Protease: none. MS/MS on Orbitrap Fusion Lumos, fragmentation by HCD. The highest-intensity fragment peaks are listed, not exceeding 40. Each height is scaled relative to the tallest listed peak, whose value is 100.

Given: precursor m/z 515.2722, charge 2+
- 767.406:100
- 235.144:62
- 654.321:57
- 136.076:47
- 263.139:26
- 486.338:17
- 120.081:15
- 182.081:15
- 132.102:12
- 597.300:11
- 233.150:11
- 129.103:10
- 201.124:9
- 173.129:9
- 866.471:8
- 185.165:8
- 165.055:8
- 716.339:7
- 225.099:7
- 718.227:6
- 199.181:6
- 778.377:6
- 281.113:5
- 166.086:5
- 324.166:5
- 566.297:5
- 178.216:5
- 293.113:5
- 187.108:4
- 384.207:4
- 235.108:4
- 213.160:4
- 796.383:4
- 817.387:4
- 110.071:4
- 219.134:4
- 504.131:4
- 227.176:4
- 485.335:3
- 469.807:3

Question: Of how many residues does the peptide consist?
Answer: 9 residues.

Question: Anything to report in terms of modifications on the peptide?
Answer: No modifications to list.

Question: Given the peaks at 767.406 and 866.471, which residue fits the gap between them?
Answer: The step is 99.065; valine (V) has residue mass 99.068 and matches it.

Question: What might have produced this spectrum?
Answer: YVIGGYTTR [secure, 99%]

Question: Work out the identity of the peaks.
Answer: y5 597.300 | y6 654.321 | y7 767.406 | y7++ 384.207 | y8 866.471 | b2 263.139 | a2 235.144 | VI-CO internal 185.165 | VI internal 213.160 | immonium Y 136.076

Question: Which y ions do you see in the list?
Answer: y5, y6, y7 and y8.

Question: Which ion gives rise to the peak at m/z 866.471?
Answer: The signal at m/z 866.471 is annotated y8: the last 8 residues (VIGGYTTR), charge 1+.

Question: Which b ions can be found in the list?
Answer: b2.

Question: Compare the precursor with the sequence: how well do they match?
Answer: Calculated m/z 515.2718 implies an error of +0.7 ppm.